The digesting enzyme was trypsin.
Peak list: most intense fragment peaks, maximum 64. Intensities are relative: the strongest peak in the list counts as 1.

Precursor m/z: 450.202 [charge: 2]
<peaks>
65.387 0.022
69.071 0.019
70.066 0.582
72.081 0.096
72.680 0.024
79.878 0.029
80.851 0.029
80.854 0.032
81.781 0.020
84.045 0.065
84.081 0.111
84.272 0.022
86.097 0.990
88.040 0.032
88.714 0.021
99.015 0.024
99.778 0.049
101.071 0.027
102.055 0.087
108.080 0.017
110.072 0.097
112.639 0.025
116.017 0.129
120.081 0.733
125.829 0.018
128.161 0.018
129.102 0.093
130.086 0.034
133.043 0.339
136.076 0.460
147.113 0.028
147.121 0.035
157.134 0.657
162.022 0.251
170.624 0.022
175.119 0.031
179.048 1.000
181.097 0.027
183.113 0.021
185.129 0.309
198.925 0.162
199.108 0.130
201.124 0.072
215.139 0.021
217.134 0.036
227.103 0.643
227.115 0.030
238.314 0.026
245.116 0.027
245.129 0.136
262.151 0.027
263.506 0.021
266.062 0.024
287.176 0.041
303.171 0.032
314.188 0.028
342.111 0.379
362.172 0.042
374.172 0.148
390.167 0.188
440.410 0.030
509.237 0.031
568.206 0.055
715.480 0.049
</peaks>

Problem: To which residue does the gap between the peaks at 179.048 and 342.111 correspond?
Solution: The step is 163.063; tyrosine (Y) has residue mass 163.063 and matches it.

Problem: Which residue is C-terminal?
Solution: Cysteine, written C.

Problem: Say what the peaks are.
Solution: y1 +C[Carbamidomethyl] = 179.048, y2 +Y = 342.111, y4 +PE = 568.206, b2 +AL = 185.129, b3-H2O = 314.188, a2 = 157.134, int. PE-CO = 199.108, int. FP-CO = 217.134, int. PE = 227.103, int. FP = 245.129, int. FPE = 374.172, int. PEY = 390.167, immonium P = 70.066, immonium E-H2O = 84.045, immonium L/I = 86.097, immonium E = 102.055, immonium F = 120.081, immonium C(cam) = 133.043, immonium Y = 136.076

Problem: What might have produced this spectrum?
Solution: ALFPEYC[Carbamidomethyl]
Est. probability: 85%
Also possible: nothing close